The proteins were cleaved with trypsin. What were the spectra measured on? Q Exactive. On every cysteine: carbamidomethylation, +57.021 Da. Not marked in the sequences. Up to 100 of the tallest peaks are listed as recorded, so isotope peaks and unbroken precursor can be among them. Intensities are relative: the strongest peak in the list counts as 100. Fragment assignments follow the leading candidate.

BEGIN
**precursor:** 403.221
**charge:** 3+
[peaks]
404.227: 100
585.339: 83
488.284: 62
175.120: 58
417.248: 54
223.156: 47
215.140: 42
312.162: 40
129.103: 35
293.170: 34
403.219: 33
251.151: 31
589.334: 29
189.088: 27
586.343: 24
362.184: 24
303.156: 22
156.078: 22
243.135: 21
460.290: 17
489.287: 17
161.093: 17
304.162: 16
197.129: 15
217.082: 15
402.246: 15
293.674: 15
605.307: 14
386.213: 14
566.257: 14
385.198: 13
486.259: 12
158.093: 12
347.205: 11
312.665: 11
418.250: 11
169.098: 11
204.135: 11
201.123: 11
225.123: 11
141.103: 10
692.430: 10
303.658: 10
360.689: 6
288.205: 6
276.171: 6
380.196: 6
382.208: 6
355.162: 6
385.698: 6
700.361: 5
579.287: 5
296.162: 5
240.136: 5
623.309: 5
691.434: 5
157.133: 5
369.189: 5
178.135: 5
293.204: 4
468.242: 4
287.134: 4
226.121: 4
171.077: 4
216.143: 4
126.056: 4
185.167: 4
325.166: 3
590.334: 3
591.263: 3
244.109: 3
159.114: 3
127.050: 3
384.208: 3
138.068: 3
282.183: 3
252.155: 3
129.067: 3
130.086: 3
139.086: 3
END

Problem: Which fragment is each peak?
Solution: 175.12 = y1+ +R, 417.25 = y3+ +LE, 488.28 = y4+ +A, 585.34 = y5+ +P, 293.17 = y5++, 700.36 = y6+ +D, 251.15 = b2+ +HI, 380.20 = b3+ +E, 623.31 = b5+ +KD, 312.16 = b5++, 360.69 = b6++ +P, 158.09 = y1-NH3+, 287.13 = y2-NH3+, 362.18 = b3-H2O+, 605.31 = b5-H2O+, 303.16 = b5-H2O++, 223.16 = a2+, 403.22 = parent+++, 141.10 = internal-PA-CO, 169.10 = internal-PA, 215.14 = internal-IE-CO, 225.12 = internal-IE-H2O, 243.14 = internal-IE, 282.18 = internal-PAL, 486.26 = internal-IEKD, 216.14 = internal-IE-CO isotope, 252.16 = b2+ isotope, 293.67 = y5++ isotope, 303.66 = b5-H2O++ isotope, 312.67 = b5++ isotope, 418.25 = y3+ isotope, 489.29 = y4+ isotope, 586.34 = y5+ isotope

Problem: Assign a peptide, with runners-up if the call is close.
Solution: HIEKDPALER (99%)

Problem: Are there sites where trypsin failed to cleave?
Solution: 1: after K4.

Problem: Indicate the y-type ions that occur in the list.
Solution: y1, y3, y4, y5 and y6.

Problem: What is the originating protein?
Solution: Chaperone protein ClpC1, chloroplastic (CLPC1, Q9FI56), residues 417 to 426 (shared; other genes: 4).